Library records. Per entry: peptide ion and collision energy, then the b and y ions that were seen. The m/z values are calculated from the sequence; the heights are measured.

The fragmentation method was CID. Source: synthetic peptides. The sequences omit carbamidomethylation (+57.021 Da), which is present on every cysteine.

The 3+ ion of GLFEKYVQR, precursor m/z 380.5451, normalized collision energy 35
m/z 152.092: 0.001 [y2(2+)]
m/z 171.113: 0.076 [b2]
m/z 175.119: 0.001 [y1]
m/z 201.627: 0.003 [y3(2+)]
m/z 283.158: 0.002 [y4(2+)]
m/z 288.163: 0.002 [b5(2+)]
m/z 303.178: 0.020 [y2]
m/z 318.181: 0.011 [b3]
m/z 347.206: 0.009 [y5(2+)]
m/z 369.695: 0.006 [b6(2+)]
m/z 402.246: 0.010 [y3]
m/z 411.727: 0.064 [y6(2+)]
m/z 419.229: 0.013 [b7(2+)]
m/z 447.224: 0.003 [b4]
m/z 483.258: 0.001 [b8(2+)]
m/z 485.261: 1.000 [y7(2+)]
m/z 541.803: 0.001 [y8(2+)]
m/z 565.309: 0.003 [y4]
m/z 575.319: 0.002 [b5]
m/z 693.404: 0.001 [y5]
m/z 738.382: 0.003 [b6]
m/z 837.451: 0.001 [b7]

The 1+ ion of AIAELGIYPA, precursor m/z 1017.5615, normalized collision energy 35
m/z 350.171: 0.005 [y3]
m/z 385.208: 0.005 [b4]
m/z 463.255: 0.001 [y4]
m/z 498.292: 0.010 [b5]
m/z 520.277: 0.004 [y5]
m/z 555.314: 0.064 [b6]
m/z 633.361: 0.021 [y6]
m/z 668.398: 0.235 [b7]
m/z 762.403: 0.007 [y7]
m/z 831.461: 1.000 [b8]
m/z 833.440: 0.011 [y8]
m/z 928.514: 0.027 [b9]
m/z 946.524: 0.001 [y9]

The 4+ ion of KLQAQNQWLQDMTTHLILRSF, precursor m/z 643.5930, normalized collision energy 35
m/z 185.626: 0.001 [b3(2+)]
m/z 205.113: 0.001 [y3(2+)]
m/z 221.145: 0.001 [b4(2+)]
m/z 242.186: 0.021 [b2]
m/z 253.118: 0.003 [y2]
m/z 261.655: 0.002 [y4(2+)]
m/z 285.174: 0.005 [b5(2+)]
m/z 318.197: 0.002 [y5(2+)]
m/z 329.531: 0.002 [y8(3+)]
m/z 342.195: 0.023 [b6(2+)]
m/z 363.213: 0.001 [y9(3+)]
m/z 370.245: 0.050 [b3]
m/z 406.225: 0.109 [b7(2+)]
m/z 409.219: 0.016 [y3]
m/z 441.282: 0.042 [b4]
m/z 443.269: 0.025 [y7(2+)]
m/z 445.236: 0.002 [y11(3+)]
m/z 487.922: 0.047 [y12(3+)]
m/z 493.793: 0.024 [y8(2+)]
m/z 522.303: 0.052 [y4]
m/z 525.617: 0.007 [y13(3+)]
m/z 555.806: 0.121 [b9(2+)]
m/z 569.341: 0.066 [b5]
m/z 608.633: 0.013 [b15(3+)]
m/z 609.837: 0.059 [y10(2+)]
m/z 619.836: 0.043 [b10(2+)]
m/z 630.329: 0.018 [y15(3+)]
m/z 635.388: 0.024 [y5]
m/z 667.350: 0.330 [y11(2+)]
m/z 677.349: 0.046 [b11(2+)]
m/z 683.383: 0.045 [b6]
m/z 731.380: 0.607 [y12(2+)]
m/z 734.709: 0.118 [y18(3+)]
m/z 742.869: 0.018 [b12(2+)]
m/z 748.472: 0.019 [y6]
m/z 773.751: 0.013 [b19(3+)]
m/z 777.395: 0.029 [y19(3+)]
m/z 787.922: 1.000 [y13(2+)]
m/z 793.393: 0.017 [b13(2+)]
m/z 802.762: 0.043 [b20(3+)]
m/z 811.442: 0.123 [b7]
m/z 815.090: 0.013 [y20(3+)]
m/z 843.917: 0.007 [b14(2+)]
m/z 880.961: 0.546 [y14(2+)]
m/z 885.531: 0.006 [y7]
m/z 912.446: 0.024 [b15(2+)]
m/z 944.991: 0.022 [y15(2+)]
m/z 968.989: 0.017 [b16(2+)]
m/z 986.578: 0.004 [y8]
m/z 997.521: 0.065 [b8]
m/z 1002.012: 0.011 [y16(2+)]
m/z 1025.531: 0.006 [b17(2+)]
m/z 1087.626: 0.002 [y9]
m/z 1110.605: 0.026 [b9]
m/z 1203.639: 0.001 [b20(2+)]
m/z 1218.666: 0.001 [y10]
m/z 1238.664: 0.001 [b10]
m/z 1333.693: 0.001 [y11]
m/z 1353.691: 0.001 [b11]